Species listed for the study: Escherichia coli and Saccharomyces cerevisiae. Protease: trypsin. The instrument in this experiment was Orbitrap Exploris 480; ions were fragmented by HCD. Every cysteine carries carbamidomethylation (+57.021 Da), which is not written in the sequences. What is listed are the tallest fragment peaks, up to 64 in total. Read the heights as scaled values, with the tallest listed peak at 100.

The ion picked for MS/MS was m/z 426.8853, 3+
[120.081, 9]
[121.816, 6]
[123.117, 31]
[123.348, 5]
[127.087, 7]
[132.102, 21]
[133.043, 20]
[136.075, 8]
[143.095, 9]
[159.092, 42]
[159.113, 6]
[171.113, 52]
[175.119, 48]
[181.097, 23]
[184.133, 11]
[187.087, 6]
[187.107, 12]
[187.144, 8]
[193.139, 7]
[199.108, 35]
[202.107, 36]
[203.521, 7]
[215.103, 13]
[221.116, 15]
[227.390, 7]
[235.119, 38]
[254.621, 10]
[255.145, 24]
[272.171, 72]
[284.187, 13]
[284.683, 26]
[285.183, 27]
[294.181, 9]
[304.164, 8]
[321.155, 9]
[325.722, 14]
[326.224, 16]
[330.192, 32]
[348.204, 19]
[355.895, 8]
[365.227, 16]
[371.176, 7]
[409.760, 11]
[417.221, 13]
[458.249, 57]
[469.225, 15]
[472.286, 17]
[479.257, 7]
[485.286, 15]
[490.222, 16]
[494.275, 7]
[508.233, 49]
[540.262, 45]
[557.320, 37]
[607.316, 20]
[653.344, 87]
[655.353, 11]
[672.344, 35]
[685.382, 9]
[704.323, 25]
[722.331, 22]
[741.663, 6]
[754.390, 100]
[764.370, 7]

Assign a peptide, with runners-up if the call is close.
HPLCVDVWPR
Posterior probability: 99%

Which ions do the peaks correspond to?
  133.043 imm(C(cam))
  159.092 imm(W)
  175.119 y1
  187.107 internal-VD-CO
  215.103 internal-VD
  221.116 y3-NH3²⁺
  235.119 b2
  254.621 b4²⁺
  255.145 y2-NH3
  272.171 y2
  330.192 b3-H2O
  348.204 b3
  371.176 internal-PLC
  458.249 y3
  490.222 b4-H2O
  508.233 b4
  557.320 y4
  672.344 y5
  704.323 b6-H2O
  722.331 b6
  754.390 y6-NH3

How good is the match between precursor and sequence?
Error in ppm: +0.1 (calculated m/z 426.8852).

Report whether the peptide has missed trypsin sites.
None present.

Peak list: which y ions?
y1, y2, y3, y4 and y5.

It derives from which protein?
Bifunctional uridylyltransferase/uridylyl-removing enzyme (glnD, P27249, Escherichia coli), residues 491 to 500.